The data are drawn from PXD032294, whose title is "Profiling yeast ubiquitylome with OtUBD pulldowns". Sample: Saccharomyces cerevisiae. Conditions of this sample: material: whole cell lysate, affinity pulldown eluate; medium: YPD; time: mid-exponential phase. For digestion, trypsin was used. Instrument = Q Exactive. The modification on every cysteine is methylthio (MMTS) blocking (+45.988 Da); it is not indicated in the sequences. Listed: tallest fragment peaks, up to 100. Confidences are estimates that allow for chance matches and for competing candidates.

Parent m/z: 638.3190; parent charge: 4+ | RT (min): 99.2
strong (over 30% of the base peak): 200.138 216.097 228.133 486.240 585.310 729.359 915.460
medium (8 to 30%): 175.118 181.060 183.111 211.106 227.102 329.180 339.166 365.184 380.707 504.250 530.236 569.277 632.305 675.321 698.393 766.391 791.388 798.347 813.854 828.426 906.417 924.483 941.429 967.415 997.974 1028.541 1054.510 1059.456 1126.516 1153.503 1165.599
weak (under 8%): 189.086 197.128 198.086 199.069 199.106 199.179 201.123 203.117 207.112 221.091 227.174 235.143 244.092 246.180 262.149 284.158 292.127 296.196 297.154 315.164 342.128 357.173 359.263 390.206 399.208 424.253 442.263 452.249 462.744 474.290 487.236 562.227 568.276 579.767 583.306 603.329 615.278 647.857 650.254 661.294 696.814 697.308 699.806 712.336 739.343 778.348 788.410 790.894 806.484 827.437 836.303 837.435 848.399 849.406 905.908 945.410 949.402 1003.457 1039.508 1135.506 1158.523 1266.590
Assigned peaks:
m/z 175.118: y1
m/z 262.149: y2
m/z 390.206: y3
m/z 504.250: y4
m/z 632.305: y5
m/z 729.359: y6
m/z 365.184: y6++
m/z 828.426: y7
m/z 915.460: y8
m/z 1028.541: y9
m/z 1165.599: y10
m/z 583.306: y10++
m/z 790.894: y14++
m/z 848.399: y15++
m/z 905.908: y16++
m/z 941.429: y17++
m/z 997.974: y18++
m/z 1054.510: y19++
m/z 228.133: b2
m/z 315.164: b3
m/z 486.240: y4-H2O
m/z 615.278: y5-NH3
m/z 712.336: y6-NH3
m/z 211.106: b2-NH3
m/z 297.154: b3-H2O
m/z 837.435: b8-H2O
m/z 200.138: a2
m/z 183.111: LS-H2O internal
m/z 197.128: VP internal
m/z 198.086: SQ-H2O internal
m/z 199.179: IL-CO internal
m/z 201.123: LS internal
m/z 216.097: SQ internal
m/z 227.174: IL internal
m/z 284.158: SVP internal
m/z 329.180: LSQ internal
m/z 442.263: LSQI internal
m/z 906.417: y16++ M+1
Top hit: NLSQILADDGDDKHLSVPQNQSR - near certain, 99%
Mods: none; Molecular formula: C105H172N34O40; Precursor mass error: -0.0 ppm; Intensity explained: 60%; Bonds covered: 18 of 22; Protein match: Probable serine/threonine-protein kinase HSL1 (HSL1, P34244); Neutral mass: 2549.247 Da; Residues whose order the peaks leave open: N1-L2, G10-K13